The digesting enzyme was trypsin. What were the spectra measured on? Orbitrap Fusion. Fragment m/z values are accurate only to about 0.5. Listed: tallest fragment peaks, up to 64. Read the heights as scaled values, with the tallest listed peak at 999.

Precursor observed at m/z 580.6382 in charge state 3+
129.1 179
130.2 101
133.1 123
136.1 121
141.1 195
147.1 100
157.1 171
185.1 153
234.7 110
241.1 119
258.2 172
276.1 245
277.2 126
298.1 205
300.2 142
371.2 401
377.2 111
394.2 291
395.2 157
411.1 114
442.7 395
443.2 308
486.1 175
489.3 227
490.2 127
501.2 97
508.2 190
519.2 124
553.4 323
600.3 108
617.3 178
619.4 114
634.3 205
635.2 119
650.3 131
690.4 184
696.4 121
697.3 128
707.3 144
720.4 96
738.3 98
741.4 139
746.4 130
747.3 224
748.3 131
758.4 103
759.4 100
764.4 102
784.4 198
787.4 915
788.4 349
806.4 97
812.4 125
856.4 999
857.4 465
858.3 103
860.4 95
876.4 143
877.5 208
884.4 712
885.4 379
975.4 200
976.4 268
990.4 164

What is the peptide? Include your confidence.
TRLPLC[Carbamidomethyl]DPPAEITEK
Certainty: 99%
Alternatives: n/a

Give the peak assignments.
147.1 -> y(1), 234.7 -> b(4)(2+), 258.2 -> b(2) or y(2)-H2O, 276.1 -> y(2), 371.2 -> b(3), 377.2 -> y(3), 394.2 -> y(7)(2+), 442.7 -> y(8)(2+), 490.2 -> y(4), 553.4 -> a(5), 619.4 -> y(5), 690.4 -> y(6), 741.4 -> b(6), 787.4 -> y(7), 788.4 -> y(7) isotope, 856.4 -> b(7), 857.4 -> b(7) isotope, 884.4 -> y(8), 885.4 -> y(8) isotope

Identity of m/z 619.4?
m/z 619.4 is y(5): the last 5 residues (EITEK), charge 1+.

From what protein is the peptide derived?
4-hydroxy-tetrahydrodipicolinate synthase (dapA, Q118P2), residues 269 to 283.

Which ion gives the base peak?
For m/z 856.4, the assignment is b(7): the first 7 residues (TRLPLCD), charge 1+.

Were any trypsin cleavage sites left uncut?
1, located after R2.